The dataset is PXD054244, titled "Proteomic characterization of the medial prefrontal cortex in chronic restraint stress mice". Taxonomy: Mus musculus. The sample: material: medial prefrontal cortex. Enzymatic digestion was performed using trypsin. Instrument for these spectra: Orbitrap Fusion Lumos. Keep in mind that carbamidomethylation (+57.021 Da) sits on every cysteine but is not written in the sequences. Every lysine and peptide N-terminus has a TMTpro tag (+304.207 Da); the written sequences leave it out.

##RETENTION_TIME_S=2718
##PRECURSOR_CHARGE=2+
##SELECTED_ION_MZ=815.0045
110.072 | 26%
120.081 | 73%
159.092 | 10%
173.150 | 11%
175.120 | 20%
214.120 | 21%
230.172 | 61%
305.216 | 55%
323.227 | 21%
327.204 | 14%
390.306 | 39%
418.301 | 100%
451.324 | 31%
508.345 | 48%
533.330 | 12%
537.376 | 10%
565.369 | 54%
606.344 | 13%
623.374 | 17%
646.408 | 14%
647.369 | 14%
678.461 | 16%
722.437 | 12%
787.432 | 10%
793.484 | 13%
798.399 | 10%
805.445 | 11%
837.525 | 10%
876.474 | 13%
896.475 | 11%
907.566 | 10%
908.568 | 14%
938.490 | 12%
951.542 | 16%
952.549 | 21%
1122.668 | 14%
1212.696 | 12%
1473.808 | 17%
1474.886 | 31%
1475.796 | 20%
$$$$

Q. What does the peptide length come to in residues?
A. It has 10 residues.

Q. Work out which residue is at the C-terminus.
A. K (lysine).

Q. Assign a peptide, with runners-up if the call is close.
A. LFIGTAVDGK (very high)

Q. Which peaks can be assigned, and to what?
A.
mz,ion
451.324,y1
508.345,y2
623.374,y3
722.437,y4
793.484,y5
951.542,y7
606.344,y9^2
418.301,b1
565.369,b2
678.461,b3
907.566,b6
390.306,a1
537.376,a2
120.081,imm(F)
305.216,cleaved tag

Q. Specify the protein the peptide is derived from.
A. Plexin-A2 (Plxna2, P70207), residues 182 to 191.

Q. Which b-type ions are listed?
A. b1, b2, b3 and b6.

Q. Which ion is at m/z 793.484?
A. What appears at m/z 793.484 is y5, namely the last 5 residues (AVDGK), charge 1+.